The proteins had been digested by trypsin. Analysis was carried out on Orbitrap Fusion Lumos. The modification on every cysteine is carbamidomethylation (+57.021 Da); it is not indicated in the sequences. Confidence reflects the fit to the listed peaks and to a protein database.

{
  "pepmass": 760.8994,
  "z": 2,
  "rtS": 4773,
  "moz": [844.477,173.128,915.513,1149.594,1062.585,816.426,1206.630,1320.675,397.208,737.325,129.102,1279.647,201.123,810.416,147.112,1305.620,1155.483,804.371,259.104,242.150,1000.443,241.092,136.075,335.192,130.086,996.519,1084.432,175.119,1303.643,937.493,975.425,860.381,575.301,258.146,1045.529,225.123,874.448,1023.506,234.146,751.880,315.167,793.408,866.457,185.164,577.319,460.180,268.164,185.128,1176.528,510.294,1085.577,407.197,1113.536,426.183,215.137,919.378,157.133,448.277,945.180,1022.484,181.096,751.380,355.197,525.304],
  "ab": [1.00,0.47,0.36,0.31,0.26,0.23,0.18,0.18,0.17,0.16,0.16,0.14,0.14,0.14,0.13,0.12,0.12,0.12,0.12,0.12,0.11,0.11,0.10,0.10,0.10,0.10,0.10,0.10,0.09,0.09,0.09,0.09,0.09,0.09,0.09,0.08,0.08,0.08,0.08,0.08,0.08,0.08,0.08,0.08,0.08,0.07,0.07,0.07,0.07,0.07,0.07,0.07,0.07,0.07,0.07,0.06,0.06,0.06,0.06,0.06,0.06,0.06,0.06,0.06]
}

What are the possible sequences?
SINGSFAPGLEITSK (0.99)

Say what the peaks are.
[(147.112, "y1"), (234.146, "y2"), (335.192, "y3"), (448.277, "y4"), (577.319, "y5"), (844.477, "y8"), (915.513, "y9"), (1062.585, "y10"), (1206.630, "y12"), (1320.675, "y13"), (201.123, "b2"), (315.167, "b3"), (129.102, "y1-18"), (130.086, "y1-17"), (1303.643, "y13-17"), (173.128, "a2"), (215.137, "internal IT"), (241.092, "internal NGS-18"), (259.104, "internal NGS"), (268.164, "internal PGL"), (397.208, "internal PGLE"), (510.294, "internal PGLEI")]

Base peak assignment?
The peak at m/z 844.477 is y8: the last 8 residues (PGLEITSK), charge 1+.

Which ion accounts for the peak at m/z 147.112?
Assignment for m/z 147.112: y1, i.e. the last residue (K), charge 1+.